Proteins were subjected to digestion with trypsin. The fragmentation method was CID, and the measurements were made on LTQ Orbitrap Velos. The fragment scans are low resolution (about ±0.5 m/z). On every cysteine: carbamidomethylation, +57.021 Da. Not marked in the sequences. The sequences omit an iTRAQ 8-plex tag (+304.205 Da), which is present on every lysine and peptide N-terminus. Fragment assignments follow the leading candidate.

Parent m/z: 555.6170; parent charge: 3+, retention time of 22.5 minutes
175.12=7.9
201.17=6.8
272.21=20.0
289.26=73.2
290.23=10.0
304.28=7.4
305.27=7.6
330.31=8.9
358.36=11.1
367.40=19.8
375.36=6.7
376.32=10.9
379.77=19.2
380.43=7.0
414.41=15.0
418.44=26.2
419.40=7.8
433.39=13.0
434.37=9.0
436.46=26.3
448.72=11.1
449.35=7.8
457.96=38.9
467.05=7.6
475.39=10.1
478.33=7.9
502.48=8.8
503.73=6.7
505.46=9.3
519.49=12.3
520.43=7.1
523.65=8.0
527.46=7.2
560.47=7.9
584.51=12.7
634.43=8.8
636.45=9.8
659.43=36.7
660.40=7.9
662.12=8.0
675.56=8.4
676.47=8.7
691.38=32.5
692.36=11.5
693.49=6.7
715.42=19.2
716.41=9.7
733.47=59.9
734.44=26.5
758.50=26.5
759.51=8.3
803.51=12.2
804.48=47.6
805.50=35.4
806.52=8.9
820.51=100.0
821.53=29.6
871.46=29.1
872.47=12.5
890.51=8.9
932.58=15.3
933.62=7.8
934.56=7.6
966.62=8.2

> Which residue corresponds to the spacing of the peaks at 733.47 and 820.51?
A residue mass of 87.03, that of serine (S), matches the observed gap of 87.04.

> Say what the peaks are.
820.51  y8
733.47  y7
457.96  b7-H2O²⁺
659.43  b4
821.53  y8 iso1
734.44  y7 iso1
758.50  b5
367.40  y7²⁺
715.42  y7-H2O
932.58  b7
433.39  b2
358.36  y7-H2O²⁺
376.32  b1
636.45  y6
716.41  y7-H2O iso1
890.51  y9-NH3
502.48  a3
759.51  b5 iso1
478.33  y4
660.40  b4 iso1
175.12  y1
933.62  b7 iso1
467.05  b7²⁺
503.73  y10²⁺

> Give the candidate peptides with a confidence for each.
* AGPEVSSPGTSESR (very strong)

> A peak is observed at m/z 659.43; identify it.
m/z 659.43 is assigned as b4, that is, the first 4 residues (AGPE), charge 1+.